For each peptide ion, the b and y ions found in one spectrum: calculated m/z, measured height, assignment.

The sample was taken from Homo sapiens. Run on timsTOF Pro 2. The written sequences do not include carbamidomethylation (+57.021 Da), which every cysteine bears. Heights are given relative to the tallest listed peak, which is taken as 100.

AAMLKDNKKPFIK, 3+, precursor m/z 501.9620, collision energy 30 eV
437.7791 100 y7²⁺
504.3181 66 y4
615.8821 79 y10²⁺
630.3279 52 b6
632.4130 41 y5
681.4023 58 y11²⁺
716.9209 59 y12²⁺
874.5509 7 y7
989.5778 7 y8

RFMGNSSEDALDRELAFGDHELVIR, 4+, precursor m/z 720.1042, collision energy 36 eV
469.7563 42 y8²⁺
492.2387 54 b4
500.3555 50 y4
543.2905 45 y9²⁺
578.8091 64 y10²⁺
606.2817 46 b5
629.3981 50 y5
740.3359 29 b13²⁺
766.4570 14 y6
896.9178 100 b16²⁺
938.5054 53 y8
970.4520 35 b17²⁺
985.0105 69 y17²⁺
998.9627 52 b18²⁺
1024.4153 43 b9
1056.4762 39 b19²⁺
1085.5739 52 y9
1136.5638 69 y20²⁺
1222.0961 56 y22²⁺

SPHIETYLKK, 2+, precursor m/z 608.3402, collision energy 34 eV
322.1510 48 b3
388.2918 67 y3
435.2350 58 b4
652.4028 56 y5
665.3253 60 b6
781.4454 64 y6
828.3887 64 b7
894.5295 100 y7
941.4727 69 b8
1031.5884 36 y8
1069.5676 62 b9

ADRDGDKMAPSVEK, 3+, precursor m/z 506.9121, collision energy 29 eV
458.1994 100 b4
559.3086 45 y5
572.7562 70 b11²⁺
630.2478 47 b6
630.3457 62 y6
758.3428 51 b7

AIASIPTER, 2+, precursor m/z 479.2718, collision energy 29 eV
256.1656 43 b3
502.2620 67 y4
615.3461 41 y5
702.3781 86 y6
773.4152 100 y7

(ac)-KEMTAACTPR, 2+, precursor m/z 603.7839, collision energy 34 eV
300.1554 47 b2
532.2436 59 b4
603.2807 31 b5
604.2872 49 y5
834.3484 12 b7
907.4124 100 y8
1036.4551 36 y9